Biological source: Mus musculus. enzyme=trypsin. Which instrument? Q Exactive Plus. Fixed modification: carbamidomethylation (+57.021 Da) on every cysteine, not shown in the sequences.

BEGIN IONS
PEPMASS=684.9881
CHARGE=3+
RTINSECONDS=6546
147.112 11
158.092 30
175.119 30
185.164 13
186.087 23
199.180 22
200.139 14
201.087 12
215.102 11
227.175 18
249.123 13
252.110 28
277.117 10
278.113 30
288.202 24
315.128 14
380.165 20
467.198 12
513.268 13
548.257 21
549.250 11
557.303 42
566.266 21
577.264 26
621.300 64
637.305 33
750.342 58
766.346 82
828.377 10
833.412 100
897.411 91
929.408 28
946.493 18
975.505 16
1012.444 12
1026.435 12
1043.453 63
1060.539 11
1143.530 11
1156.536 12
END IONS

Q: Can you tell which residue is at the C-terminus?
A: It is arginine (R).

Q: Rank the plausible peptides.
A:
1) NHQSVAEYNIFEGM[+15.9949]ELR: 99%

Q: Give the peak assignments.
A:
- 158.092: y1-NH3
- 175.119: y1
- 201.087: int AE
- 249.123: int FE-CO
- 252.110: b2
- 277.117: int FE
- 278.113: int YN
- 288.202: y2
- 380.165: b3
- 467.198: b4
- 548.257: b5-H2O
- 557.303: y5-CH4SO
- 566.266: b5
- 621.300: y5
- 637.305: b6
- 750.342: y6
- 766.346: b7
- 833.412: y7-CH4SO
- 897.411: y7
- 929.408: b8
- 946.493: y8-CH4SO
- 1043.453: b9
- 1060.539: y9-CH4SO
- 1156.536: b10

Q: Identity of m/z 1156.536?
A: You are looking at b10 at m/z 1156.536, which corresponds to the first 10 residues (NHQSVAEYNI), charge 1+.

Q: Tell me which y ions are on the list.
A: y1, y2, y5, y6 and y7.

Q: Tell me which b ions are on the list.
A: b2, b3, b4, b5, b6, b7, b8, b9 and b10.